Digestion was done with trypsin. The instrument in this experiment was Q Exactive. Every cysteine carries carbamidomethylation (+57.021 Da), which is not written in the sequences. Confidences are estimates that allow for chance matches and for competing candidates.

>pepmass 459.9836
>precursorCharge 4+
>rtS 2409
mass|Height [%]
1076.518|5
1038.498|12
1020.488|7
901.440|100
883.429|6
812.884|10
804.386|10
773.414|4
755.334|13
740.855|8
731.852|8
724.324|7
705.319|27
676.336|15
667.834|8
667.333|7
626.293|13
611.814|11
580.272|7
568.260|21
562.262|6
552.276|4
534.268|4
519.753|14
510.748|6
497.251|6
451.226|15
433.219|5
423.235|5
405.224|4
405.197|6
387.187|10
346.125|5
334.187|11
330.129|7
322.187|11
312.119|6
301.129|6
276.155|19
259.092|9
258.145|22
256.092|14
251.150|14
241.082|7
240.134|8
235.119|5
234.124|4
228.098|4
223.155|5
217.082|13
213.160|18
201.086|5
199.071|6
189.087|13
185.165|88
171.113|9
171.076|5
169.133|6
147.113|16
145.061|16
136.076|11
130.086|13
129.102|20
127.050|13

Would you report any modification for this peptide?
No, none to report.

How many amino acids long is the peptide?
The peptide is 16 residues long.

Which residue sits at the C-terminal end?
Lysine (K)

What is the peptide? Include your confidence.
VLGSEEALHPVHYEEK, probability 0.99

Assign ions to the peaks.
147.113 = y(1), 276.155 = y(2), 405.197 = y(3), 568.260 = y(4), 705.319 = y(5), 804.386 = y(6), 901.440 = y(7), 451.226 = y(7)++, 1038.498 = y(8), 519.753 = y(8)++, 611.814 = y(10)++, 676.336 = y(11)++, 740.855 = y(12)++, 812.884 = y(14)++, 213.160 = b(2), 129.102 = y(1)-H2O, 130.086 = y(1)-NH3, 258.145 = y(2)-H2O, 387.187 = y(3)-H2O, 883.429 = y(7)-H2O, 1020.488 = y(8)-H2O, 510.748 = y(8)-H2O++, 667.333 = y(11)-H2O++, 731.852 = y(12)-H2O++, 185.165 = a(2), 127.050 = internal GS-H2O, 145.061 = internal GS, 171.113 = internal LG, 189.087 = internal SE-CO, 199.071 = internal SE-H2O, 201.086 = internal EA, 217.082 = internal SE, 223.155 = internal LH-CO, 235.119 = internal HP, 241.082 = internal EE-H2O, 251.150 = internal LH, 259.092 = internal EE, 301.129 = internal HY, 312.119 = internal EEA-H2O, 322.187 = internal ALH, 330.129 = internal EEA, 334.187 = internal HPV, 346.125 = internal SEE, 497.251 = internal PVHY, 626.293 = internal PVHYE, 755.334 = internal PVHYEE, 136.076 = imm. Y, 667.834 = y(11)-H2O++ isotope

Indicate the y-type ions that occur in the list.
y1, y2, y3, y4, y5, y6, y7, y8, y10, y11, y12 and y14.

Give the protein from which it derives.
Amine oxidase (mao, A0A8C4HZF0), residues 382 to 397.

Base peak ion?
Peak m/z 901.440 -> y(7): the last 7 residues (PVHYEEK), charge 1+.